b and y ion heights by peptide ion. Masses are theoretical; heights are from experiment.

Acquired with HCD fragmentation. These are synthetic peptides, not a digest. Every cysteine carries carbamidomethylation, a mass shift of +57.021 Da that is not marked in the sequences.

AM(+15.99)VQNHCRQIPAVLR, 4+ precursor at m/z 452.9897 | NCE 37
175.119:374 y1
219.080:114 b2
278.184:156 y5^2
288.203:184 y2
318.148:18 b3
387.271:235 y3
458.309:433 y4
476.806:19 y8^2
507.224:53 b8^2
555.361:1000 y5
556.821:157 y9^2
571.253:79 b9^2
625.351:111 y10^2
627.795:16 b10^2
668.445:43 y6
682.372:285 y11^2
697.309:17 b6
746.402:198 y12^2
795.936:40 y13^2
796.504:43 y7

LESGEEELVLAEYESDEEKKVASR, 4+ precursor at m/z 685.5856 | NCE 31
175.119:66 y1
243.134:376 b2
262.151:28 y2
330.166:33 b3
333.188:86 y3
344.727:19 y6^2
387.187:15 b4
432.257:82 y4
473.769:36 y8^2
480.904:39 y12^3
516.230:31 b5
523.918:26 y13^3
531.283:31 y9^2
547.597:62 y14^3
560.352:52 y5
574.799:224 y10^2
585.292:83 y15^3
618.314:14 y16^3
639.320:300 y11^2
645.273:149 b6
688.446:45 y6
720.852:618 y12^2
774.315:246 b7
785.373:595 y13^2
817.489:31 y7
820.892:1000 y14^2
833.070:26 y22^3
877.434:817 y15^2
887.399:253 b8
926.968:284 y16^2
946.532:31 y8
983.510:114 y17^2
986.468:193 b9
1048.031:47 y18^2
1061.559:21 y9
1099.552:25 b10
1112.553:44 y19^2
1148.591:59 y10
1277.633:16 y11
1440.697:18 y12

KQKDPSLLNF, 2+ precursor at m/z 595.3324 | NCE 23
166.086:73 y1
257.161:52 b2
280.129:727 y2
385.256:93 b3
393.213:154 y3
399.229:43 b7^2
455.771:369 b8^2
500.283:393 b4
506.297:22 y4
512.793:1000 b9^2
531.285:44 y9^2
684.367:46 b6
690.382:419 y6
797.452:282 b7
805.409:103 y7
910.536:878 b8
933.504:165 y8
1024.579:54 b9
1061.563:331 y9

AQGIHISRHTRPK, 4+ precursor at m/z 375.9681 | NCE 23
200.103:85 b2
332.202:19 y8^3
377.888:233 y9^3
419.902:101 b11^3
434.590:1000 y11^3
441.257:68 y7^2
477.276:247 y12^3
497.799:154 y8^2
566.328:97 y9^2
629.350:78 b11^2

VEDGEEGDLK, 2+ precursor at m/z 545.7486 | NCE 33
147.113:306 y1
229.118:473 b2
260.197:256 y2
344.145:68 b3
375.224:36 y3
432.245:217 y4
561.288:184 y5
690.330:94 y6
747.352:312 y7
862.379:1000 y8
991.421:355 y9

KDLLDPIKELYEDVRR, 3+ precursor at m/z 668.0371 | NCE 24
175.119:196 y1
215.648:208 y3^2
244.129:143 b2
357.213:167 b3
430.288:49 y3
470.297:101 b4
475.756:121 y7^2
526.803:115 b9^2
540.278:37 y8^2
585.324:325 b5
709.394:986 y11^2
766.907:452 y12^2
823.449:396 y13^2
879.991:476 y14^2
937.505:1000 y15^2
1052.599:108 b9

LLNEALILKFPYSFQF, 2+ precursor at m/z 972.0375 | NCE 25
294.145:361 y2
441.213:147 y3
470.261:131 b4
541.298:526 b5
654.382:981 b6
767.466:942 b7
788.361:907 y6
880.550:513 b8
935.430:681 y7
1063.525:973 y8
1155.714:683 b10
1176.609:1000 y9
1289.693:459 y10
1402.777:230 y11

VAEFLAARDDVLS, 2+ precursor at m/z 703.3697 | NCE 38
106.050:65 y1
171.113:1000 b2
219.134:244 y2
300.155:510 b3
429.745:2 b8^2
447.224:78 b4
544.772:6 b10^2
560.308:25 b5
631.345:13 b6
702.382:5 b7
704.357:54 y6
775.394:150 y7
846.432:376 y8
858.483:22 b8
959.516:254 y9
1088.537:978 b10
1106.584:190 y10
1187.605:145 b11
1235.627:99 y11
1300.690:5 b12
1306.664:61 y12

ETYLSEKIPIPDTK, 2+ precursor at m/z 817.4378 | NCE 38
147.113:195 y1
231.098:131 b2
248.160:518 y2
363.187:80 y3
394.161:135 b3
460.240:1000 y4
573.324:68 y5
670.377:342 y6
783.461:30 y7
964.499:136 b8
1061.551:85 b9
1127.631:66 y10

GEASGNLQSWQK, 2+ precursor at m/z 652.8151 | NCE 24
147.113:329 y1
187.071:441 b2
258.108:381 b3
275.171:252 y2
345.140:222 b4
461.251:178 y3
524.265:294 y9^2
548.283:794 y4
559.783:1000 y10^2
629.289:283 b7
676.341:564 y5
757.348:215 b8
960.490:550 y8
1030.459:159 b10
1047.522:444 y9
1118.559:240 y10
1158.517:165 b11

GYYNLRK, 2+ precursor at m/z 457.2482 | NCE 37
147.113:41 y1
221.092:105 b2
265.674:15 y4^2
303.214:70 y2
347.206:102 y5^2
384.155:10 b3
416.298:191 y3
428.737:30 y6^2
530.341:671 y4
693.404:1000 y5
767.383:8 b6

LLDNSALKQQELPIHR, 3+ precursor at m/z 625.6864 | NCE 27
175.119:77 y1
227.175:208 b2
261.661:92 y4^2
312.178:43 y2
318.203:32 y5^2
342.202:77 b3
382.724:4 y6^2
425.262:17 y3
428.250:8 b8^2
446.754:5 y7^2
456.245:16 b4
492.280:7 b9^2
510.783:16 y8^2
522.315:515 y4
543.277:19 b5
556.309:17 b10^2
574.830:96 y9^2
614.314:21 b6
620.830:61 b11^2
631.372:94 y10^2
635.399:121 y5
666.891:130 y11^2
677.372:14 b12^2
710.407:135 y12^2
727.398:12 b7
764.441:87 y6
767.428:224 y13^2
824.942:1000 y14^2
850.970:4 b15^2
855.493:9 b8
881.484:197 y15^2
892.500:69 y7
983.552:15 b9
1020.559:57 y8
1111.611:4 b10
1148.653:22 y9
1240.653:23 b11
1261.738:8 y10
1353.737:9 b12

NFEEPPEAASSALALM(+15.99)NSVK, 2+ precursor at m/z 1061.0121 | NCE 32
147.113:159 y1
262.119:335 b2
333.213:21 y3
391.161:271 b3
447.256:96 y4
520.204:69 b4
594.292:58 y5
617.257:21 b5
707.376:95 y6
752.887:56 y15^2
778.413:105 y7
801.414:1000 y16^2
891.497:61 y8
914.389:45 b8
962.534:45 y9
1049.566:43 y10
1136.598:111 y11
1207.635:104 y12
1278.672:86 y13
1504.768:98 y15
1601.820:172 y16
1730.863:27 y17